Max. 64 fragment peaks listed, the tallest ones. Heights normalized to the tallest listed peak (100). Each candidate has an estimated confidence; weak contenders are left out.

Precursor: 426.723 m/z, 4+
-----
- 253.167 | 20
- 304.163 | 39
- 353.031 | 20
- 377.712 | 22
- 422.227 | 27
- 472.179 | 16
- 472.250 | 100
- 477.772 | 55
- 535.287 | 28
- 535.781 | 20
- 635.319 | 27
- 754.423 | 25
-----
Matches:
* LRSDYDTVDKHQVK (0.90)
Mods: none
Molecular formula: C73H118N22O25
Calculated mass: 1702.8638 Da
Share of listed intensity explained: 76%
Bonds covered: 4 of 13
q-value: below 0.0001
Taxon: Myxococcus xanthus
Precursor neutral mass: 1702.863 Da
Order not shown by the fragments: L1-D4, T7-V8, D9-K14
Explained peaks:
- y6, 754.423
- y6 2+, 377.712
- y8 2+, 477.772
- y9 2+, 535.287
- b4, 472.250
- b5, 635.319
- b2-NH3, 253.167
- p-H2O 4+, 422.227

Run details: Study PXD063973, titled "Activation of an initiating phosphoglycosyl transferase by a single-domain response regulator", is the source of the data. Sample: Myxococcus xanthus DK 1622. Sample details: strain: DK1622 background; material: cells. The protein sample was treated with trypsin for digestion. Tandem mass spectra were obtained on Orbitrap Exploris 480 by means of HCD fragmentation.